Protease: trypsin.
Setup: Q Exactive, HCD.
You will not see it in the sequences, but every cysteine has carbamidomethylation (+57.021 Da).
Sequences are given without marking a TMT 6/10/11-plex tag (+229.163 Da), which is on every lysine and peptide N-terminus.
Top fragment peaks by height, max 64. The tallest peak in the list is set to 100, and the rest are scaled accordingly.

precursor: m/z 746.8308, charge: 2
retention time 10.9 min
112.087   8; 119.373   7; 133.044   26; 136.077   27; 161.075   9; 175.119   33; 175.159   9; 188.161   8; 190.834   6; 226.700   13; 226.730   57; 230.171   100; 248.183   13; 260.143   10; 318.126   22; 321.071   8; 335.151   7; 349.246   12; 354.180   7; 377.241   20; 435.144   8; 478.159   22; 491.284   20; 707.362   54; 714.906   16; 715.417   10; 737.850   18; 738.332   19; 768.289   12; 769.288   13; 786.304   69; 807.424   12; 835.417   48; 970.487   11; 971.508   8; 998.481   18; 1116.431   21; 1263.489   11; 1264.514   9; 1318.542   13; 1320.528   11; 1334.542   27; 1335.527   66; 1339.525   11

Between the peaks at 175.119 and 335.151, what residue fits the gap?
Gap 160.032: cysteine (C) with carbamidomethylation, residue mass 160.031.

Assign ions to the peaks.
175.119	y1+ +R
335.151	y2+ +C
786.304	y5+ +QYC
1116.431	y8+ +NTD
377.241	b1+ +F
491.284	b2+ +N
707.362	b4+ +TD
835.417	b5+ +Q
998.481	b6+ +Y
1318.542	b8+ +CC
318.126	y2-NH3+
478.159	y3-NH3+
349.246	a1+
807.424	a5+
970.487	a6+
321.071	int. CC
112.087	imm R-NH3
133.044	imm C(cam)
136.077	imm Y
230.171	tag ion

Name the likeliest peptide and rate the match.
{"FNTDQYCCR": "probable, 90%"}

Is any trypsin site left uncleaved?
No missed cleavages.